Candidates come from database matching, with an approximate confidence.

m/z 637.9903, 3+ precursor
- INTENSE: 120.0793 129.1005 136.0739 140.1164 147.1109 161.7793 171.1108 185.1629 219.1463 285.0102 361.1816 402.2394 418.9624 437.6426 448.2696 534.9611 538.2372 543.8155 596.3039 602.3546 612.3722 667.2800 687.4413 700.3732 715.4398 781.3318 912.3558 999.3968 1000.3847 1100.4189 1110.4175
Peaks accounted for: 147.1109: y1, 538.2372: y4, 667.2800: y5, 781.3318: y6, 912.3558: y7, 999.3968: y8, 602.3546: b6, 715.4398: b7, 129.1005: y1-H2O, 448.2696: b9-H2O^2+, 687.4413: a7, 361.1816: internal-FVGG, 120.0793: immonium F
Assignment: KIFVGGIPTSMNEDEFK
Estimated confidence: very likely
Not ruled out: none
Modifications: none
Explained intensity: 52%
Bonds covered: 8 of 16
Residues whose order the peaks leave open: K1-G6, P8-T9, D14-F16

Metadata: Experimental condition: organism: Nicotiana benthamiana. Peptides were generated by digestion with trypsin. Fragment spectra were generated by HCD and measured on Orbitrap Exploris 480.